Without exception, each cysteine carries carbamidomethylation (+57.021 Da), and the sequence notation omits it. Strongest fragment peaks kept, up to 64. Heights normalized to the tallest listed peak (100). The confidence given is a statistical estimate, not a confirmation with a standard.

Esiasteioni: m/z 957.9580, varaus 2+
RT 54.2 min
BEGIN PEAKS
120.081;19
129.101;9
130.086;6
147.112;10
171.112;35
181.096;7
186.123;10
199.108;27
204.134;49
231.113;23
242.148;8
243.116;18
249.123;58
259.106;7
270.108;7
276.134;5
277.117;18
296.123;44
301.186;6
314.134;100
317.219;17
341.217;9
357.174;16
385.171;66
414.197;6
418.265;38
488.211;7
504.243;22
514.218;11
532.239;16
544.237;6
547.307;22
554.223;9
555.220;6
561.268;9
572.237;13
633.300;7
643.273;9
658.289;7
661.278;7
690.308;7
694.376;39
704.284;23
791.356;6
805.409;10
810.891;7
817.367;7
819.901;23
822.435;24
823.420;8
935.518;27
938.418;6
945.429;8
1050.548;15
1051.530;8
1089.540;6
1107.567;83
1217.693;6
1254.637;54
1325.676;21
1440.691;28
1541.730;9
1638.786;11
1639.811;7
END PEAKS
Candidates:
1. EFPTDAFGDIQFETLGK - very strong
PTMs: none
Theoretical neutral mass: 1913.9047 Da
Precursor error: -1.7 ppm
Explained intensity: 82%
Bonds covered: 15 of 16
Residues whose order the peaks leave open: E1-F2
Peak identities: 147.112 y1 +K, 204.134 y2 +G, 317.219 y3 +L, 418.265 y4 +T, 547.307 y5 +E, 694.376 y6 +F, 822.435 y7 +Q, 935.518 y8 +I, 1050.548 y9 +D, 1107.567 y10 +G, 1254.637 y11 +F, 1325.676 y12 +A, 1440.691 y13 +D, 1541.730 y14 +T, 1638.786 y15 +P, 819.901 y15++, 277.117 b2 +EF, 661.278 b6, 129.101 y1-H2O, 130.086 y1-NH3, 186.123 y2-H2O, 805.409 y7-NH3, 810.891 y15-H2O++, 259.106 b2-H2O, 572.237 b5-H2O, 643.273 b6-H2O, 249.123 a2, 171.112 internal-LG, 181.096 internal-PT-H2O, 199.108 internal-PT, 242.148 internal-IQ, 276.134 internal-QF, 296.123 internal-PTD-H2O, 314.134 internal-PTD, 357.174 internal-DIQ, 385.171 internal-PTDA, 414.197 internal-GDIQ, 504.243 internal-DIQF, 532.239 internal-PTDAF, 120.081 imm. F

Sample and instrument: Conditions of this sample: run type: standard. Which fragmentation method? HCD. No biological sample was used; the peptides were synthesised.